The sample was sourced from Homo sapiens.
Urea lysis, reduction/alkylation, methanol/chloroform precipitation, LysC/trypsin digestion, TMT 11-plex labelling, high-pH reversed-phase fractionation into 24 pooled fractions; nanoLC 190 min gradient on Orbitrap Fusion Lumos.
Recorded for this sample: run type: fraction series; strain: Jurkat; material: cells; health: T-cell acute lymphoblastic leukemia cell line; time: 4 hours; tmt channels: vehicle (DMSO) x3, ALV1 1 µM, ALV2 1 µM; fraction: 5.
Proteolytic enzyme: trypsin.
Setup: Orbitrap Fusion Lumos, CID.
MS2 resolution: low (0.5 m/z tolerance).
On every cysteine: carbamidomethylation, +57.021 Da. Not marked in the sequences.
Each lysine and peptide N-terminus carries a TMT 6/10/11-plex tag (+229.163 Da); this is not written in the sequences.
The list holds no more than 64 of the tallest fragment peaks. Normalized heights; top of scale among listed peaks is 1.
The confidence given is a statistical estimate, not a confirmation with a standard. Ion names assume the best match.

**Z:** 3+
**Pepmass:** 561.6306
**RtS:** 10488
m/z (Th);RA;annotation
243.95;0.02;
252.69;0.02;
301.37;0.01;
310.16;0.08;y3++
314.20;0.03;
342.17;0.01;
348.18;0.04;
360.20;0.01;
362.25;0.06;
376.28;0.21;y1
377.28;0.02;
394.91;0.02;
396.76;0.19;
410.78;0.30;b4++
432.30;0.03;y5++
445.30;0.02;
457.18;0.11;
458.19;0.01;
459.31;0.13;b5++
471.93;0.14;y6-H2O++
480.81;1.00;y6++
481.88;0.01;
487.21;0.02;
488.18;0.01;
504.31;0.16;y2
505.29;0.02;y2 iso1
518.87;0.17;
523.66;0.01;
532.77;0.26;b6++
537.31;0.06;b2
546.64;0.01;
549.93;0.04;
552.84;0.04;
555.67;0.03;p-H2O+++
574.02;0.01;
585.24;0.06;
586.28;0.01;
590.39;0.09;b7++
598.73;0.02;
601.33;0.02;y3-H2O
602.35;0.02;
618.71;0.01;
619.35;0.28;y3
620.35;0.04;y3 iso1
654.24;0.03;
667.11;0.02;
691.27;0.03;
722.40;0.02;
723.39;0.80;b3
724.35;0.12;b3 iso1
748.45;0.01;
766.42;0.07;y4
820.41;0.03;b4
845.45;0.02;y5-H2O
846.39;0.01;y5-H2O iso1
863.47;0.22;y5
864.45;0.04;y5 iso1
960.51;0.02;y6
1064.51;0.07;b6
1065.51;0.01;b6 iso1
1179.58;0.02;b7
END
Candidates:
  FCWPPFDQK	99%
Chemical formula: C75[13C]8H117N15[15N]2O18S; Monoisotopic mass: 1681.8692 Da; Cleavages seen: 7 of 8; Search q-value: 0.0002; Protein match: HAUS augmin-like complex subunit 6 (HAUS6, Q7Z4H7); Residues: 76-84; Species: Homo sapiens; Measured neutral mass: 1681.870 Da; Stretches of unproven order: F1-C2